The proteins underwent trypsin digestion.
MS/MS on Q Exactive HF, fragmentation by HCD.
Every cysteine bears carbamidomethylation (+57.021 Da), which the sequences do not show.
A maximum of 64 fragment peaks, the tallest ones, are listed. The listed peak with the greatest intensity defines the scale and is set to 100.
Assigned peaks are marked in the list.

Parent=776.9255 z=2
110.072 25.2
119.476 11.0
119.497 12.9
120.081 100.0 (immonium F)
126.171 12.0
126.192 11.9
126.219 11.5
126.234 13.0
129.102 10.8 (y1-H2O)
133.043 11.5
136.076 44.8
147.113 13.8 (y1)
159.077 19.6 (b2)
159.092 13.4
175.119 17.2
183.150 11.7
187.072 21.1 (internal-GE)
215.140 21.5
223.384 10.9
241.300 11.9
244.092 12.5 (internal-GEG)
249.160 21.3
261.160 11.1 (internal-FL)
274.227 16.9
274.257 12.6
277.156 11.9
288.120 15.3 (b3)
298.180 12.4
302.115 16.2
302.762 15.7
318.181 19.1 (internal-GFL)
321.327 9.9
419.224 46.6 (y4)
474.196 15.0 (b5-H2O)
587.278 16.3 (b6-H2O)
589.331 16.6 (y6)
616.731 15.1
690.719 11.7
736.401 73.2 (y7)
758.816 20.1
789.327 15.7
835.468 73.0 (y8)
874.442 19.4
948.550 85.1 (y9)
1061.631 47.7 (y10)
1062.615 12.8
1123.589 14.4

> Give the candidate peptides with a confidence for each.
TGEGFLLVFAVNSAK
How sure: secure

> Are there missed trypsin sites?
It has none.

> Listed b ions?
b2 and b3.

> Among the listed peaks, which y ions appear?
y1, y4, y6, y7, y8, y9 and y10.